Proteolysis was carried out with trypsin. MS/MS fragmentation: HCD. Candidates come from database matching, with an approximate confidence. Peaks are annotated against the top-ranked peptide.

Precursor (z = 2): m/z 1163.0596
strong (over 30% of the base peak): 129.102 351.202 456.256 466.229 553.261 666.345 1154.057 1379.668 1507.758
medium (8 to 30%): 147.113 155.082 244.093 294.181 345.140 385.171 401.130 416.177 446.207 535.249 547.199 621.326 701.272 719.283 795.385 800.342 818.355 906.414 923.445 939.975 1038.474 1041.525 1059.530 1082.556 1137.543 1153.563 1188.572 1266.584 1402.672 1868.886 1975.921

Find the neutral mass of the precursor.
2324.105 Da, from (m/z − 1.00728) × 2.

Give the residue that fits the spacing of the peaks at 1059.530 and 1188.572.
That is a gap of 129.042, so it matches glutamate (E) (residue mass 129.043).

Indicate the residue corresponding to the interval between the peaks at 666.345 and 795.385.
A residue mass of 129.043, that of glutamate (E), matches the observed gap of 129.040.

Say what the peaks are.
{"129.102": "y1-H2O+", "147.113": "y1+", "155.082": "b2-H2O+", "244.093": "QD internal", "294.181": "y2+", "345.140": "TQD internal", "351.202": "y3+", "416.177": "b4+", "466.229": "y4+", "535.249": "y5-H2O+", "553.261": "y5+", "666.345": "y6+", "701.272": "b7-H2O+", "719.283": "b7+", "795.385": "y7+", "800.342": "b8-H2O+", "818.355": "b8+", "906.414": "y8-NH3+", "923.445": "y8+", "1038.474": "y9+", "1041.525": "b10-H2O+", "1059.530": "b10+", "1137.543": "y10+", "1154.057": "precursor-H2O++", "1188.572": "b11+", "1266.584": "y11+", "1379.668": "y12+", "1402.672": "b13+", "1507.758": "y13+"}

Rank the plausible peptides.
{"ATQDSDTVKLEVDQELSN[Deamidated]GFK": "99%"}